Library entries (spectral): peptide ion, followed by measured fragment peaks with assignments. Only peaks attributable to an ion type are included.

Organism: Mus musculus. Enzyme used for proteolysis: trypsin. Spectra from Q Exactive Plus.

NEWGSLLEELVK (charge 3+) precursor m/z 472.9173
102.055	36	E immonium
129.102	34	y1-H2O
130.086	23	y1-NH3
147.112	76	y1
159.092	44	W immonium
216.098	10	a2
226.081	10	b2-H2O
244.092	29	b2
246.182	53	y2
331.138	12	internal WGS
354.164	26	internal LEE-H2O
359.264	33	y3
372.176	73	internal LEE
430.172	28	b3
485.261	13	internal LLEE
487.189	25	b4
488.306	42	y4
556.214	15	b5-H2O
574.223	12	b5
599.335	25	y5-H2O
617.347	100	y5
730.433	49	y6
Conf.: 99%

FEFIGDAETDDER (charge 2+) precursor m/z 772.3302
120.081	71	F immonium
175.118	13	y1
233.164	21	internal FI-CO
249.123	42	a2
261.159	5	internal FI
277.118	100	b2
304.161	44	y2
419.187	5	y3
424.185	28	b3
635.260	7	y5
764.304	6	y6
835.344	37	y7
950.365	17	y8
1007.389	95	y9
1120.475	29	y10
1267.547	21	y11
Conf.: 99%